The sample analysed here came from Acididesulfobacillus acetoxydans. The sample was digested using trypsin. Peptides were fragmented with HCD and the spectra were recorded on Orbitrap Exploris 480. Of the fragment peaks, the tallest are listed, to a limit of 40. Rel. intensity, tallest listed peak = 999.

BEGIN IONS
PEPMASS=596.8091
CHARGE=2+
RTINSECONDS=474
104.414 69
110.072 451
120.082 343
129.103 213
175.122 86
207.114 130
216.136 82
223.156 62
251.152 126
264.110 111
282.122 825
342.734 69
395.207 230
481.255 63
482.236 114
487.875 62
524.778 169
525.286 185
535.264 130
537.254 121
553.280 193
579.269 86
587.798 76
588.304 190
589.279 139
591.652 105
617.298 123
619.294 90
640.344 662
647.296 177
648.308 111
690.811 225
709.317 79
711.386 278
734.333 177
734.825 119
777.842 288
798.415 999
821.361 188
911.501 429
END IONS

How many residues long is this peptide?
12 residues in total.

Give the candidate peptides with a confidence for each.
{"SGHLSAPSPSPR": "99%"}

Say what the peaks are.
175.122	y_1 +R
640.344	y_6
711.386	y_7 +A
798.415	y_8 +S
911.501	y_9 +L
524.778	y_10^2 +H
282.122	b_3 +SGH
395.207	b_4 +L
482.236	b_5 +S
553.280	b_6 +A
525.286	y_5-H2O
264.110	b_3-H2O
535.264	b_6-H2O
587.798	prec-H2O^2
588.304	prec-NH3^2
223.156	HL-CO internal
251.152	HL internal
110.072	Imm-H